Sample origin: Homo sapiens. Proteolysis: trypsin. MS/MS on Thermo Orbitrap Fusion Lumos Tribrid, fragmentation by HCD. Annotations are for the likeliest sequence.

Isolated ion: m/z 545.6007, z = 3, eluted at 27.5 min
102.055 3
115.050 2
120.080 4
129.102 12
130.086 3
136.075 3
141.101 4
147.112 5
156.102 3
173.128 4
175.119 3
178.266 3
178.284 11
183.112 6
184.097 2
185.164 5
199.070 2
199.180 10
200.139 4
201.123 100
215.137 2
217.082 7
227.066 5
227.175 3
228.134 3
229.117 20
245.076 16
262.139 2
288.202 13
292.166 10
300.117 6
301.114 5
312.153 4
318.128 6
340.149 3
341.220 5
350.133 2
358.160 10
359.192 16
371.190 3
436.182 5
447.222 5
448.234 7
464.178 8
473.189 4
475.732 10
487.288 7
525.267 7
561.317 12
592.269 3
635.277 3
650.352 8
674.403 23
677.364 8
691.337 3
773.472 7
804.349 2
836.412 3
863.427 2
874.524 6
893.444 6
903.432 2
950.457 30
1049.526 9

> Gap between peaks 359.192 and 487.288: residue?
The difference is 128.096, which corresponds to lysine (K), residue mass 128.095.

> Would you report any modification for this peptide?
No reportable modification.

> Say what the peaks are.
147.11 y1, 262.14 y2, 359.19 y3, 487.29 y4, 650.35 y5, 836.41 y7, 893.44 y8, 447.22 y8++, 950.46 y9, 475.73 y9++, 1049.53 y10, 525.27 y10++, 229.12 b2, 358.16 b3, 473.19 b4, 129.10 y1-H2O, 130.09 y1-NH3, 340.15 b3-H2O, 201.12 a2, 115.05 internal GG, 217.08 internal ED-CO, 227.07 internal ED-H2O, 245.08 internal ED, 292.17 internal YK, 301.11 internal GGGE, 350.13 internal GEY, 102.06 E immonium, 136.08 Y immonium

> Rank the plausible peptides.
DLEDIVGGGEYKPDK
Confidence in the match: confident, 99%
Next best: nothing close